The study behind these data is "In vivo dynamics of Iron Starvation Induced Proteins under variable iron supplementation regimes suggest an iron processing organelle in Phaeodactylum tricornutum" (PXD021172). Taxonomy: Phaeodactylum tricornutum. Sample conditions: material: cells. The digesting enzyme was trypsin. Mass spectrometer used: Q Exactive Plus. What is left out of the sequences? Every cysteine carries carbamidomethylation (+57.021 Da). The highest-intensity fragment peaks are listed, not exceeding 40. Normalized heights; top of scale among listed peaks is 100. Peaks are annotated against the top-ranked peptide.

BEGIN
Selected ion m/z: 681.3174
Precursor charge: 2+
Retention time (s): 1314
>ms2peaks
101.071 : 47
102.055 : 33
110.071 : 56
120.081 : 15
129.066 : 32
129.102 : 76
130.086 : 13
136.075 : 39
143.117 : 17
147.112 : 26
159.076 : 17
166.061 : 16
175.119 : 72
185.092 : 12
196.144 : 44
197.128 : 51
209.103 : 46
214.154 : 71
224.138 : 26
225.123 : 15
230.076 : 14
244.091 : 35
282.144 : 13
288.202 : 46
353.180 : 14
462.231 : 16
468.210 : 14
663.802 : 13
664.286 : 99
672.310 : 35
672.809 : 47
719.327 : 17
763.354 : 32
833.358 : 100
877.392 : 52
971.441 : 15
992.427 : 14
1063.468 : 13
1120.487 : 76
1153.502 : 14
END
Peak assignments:
- y(4), 462.231
- y(6), 664.286
- y(7), 763.354
- y(8), 877.392
- y(9), 992.427
- y(10), 1063.468
- y(11), 1120.487
- b(2)-18, 224.138
- b(2)-17, 225.123
- b(3)-17, 282.144
- b(4)-17, 353.180
- b(5)-17, 468.210
- a(1), 101.071
- a(2), 214.154
- precursor-18^2, 672.310
- precursor-17^2, 672.809
- GA internal, 129.066
- DN internal, 230.076
- GAD internal, 244.091
- imm E, 102.055
Peptide: QLGADNVSDEARS (prob. 99%)
PTMs: none; Chemical formula: C53H88N18O24; Theoretical neutral mass: 1360.6219 Da; Error: -1.2 ppm; Cleavages seen: 7 of 12; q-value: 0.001; Cleavage: one end was not made by the enzyme